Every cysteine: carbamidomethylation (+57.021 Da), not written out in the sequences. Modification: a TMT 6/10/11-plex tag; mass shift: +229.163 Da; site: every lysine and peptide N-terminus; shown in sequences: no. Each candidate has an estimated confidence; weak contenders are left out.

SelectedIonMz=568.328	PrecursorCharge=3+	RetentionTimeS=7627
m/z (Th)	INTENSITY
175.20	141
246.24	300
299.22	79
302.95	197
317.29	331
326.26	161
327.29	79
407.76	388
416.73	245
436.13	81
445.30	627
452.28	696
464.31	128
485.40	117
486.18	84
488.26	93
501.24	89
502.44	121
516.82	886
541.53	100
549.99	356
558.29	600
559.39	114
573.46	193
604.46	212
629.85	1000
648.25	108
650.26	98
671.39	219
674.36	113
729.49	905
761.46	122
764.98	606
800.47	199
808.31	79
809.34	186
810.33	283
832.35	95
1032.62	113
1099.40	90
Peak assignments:
175.20,y1
246.24,y2
299.22,y3-H2O
317.29,y3
445.30,y4
452.28,b7++
464.31,b2
516.82,b8++
558.29,y5
559.39,y5 isotope
573.46,b9++
629.85,b10++
671.39,y6
674.36,b4
729.49,b12++
761.46,b5
764.98,b13++
800.47,y7
1032.62,b8
Peptide call: AYPLSAAELLQAAR, probability 99%
Molecular formula: C74[13C]4H128N19[15N]O22; Calculated mass: 1701.9617 Da; Explained intensity: 69%; Cleavages seen: 10 of 13; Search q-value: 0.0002; Neutral mass: 1701.962 Da; Order not fixed by the main ion series: A1-Y2, P3-L4

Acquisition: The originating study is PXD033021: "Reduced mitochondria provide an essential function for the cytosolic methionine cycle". Species: Paratrimastix pyriformis. Experimental condition: material: cells; tmt channels: differential centrifugation subcellular fractions (LOPIT). Digestion: trypsin. The peptide ions were fragmented by CID; the mass spectrometer was Orbitrap Fusion. Fragment masses are of low resolution, good to about 0.5 m/z.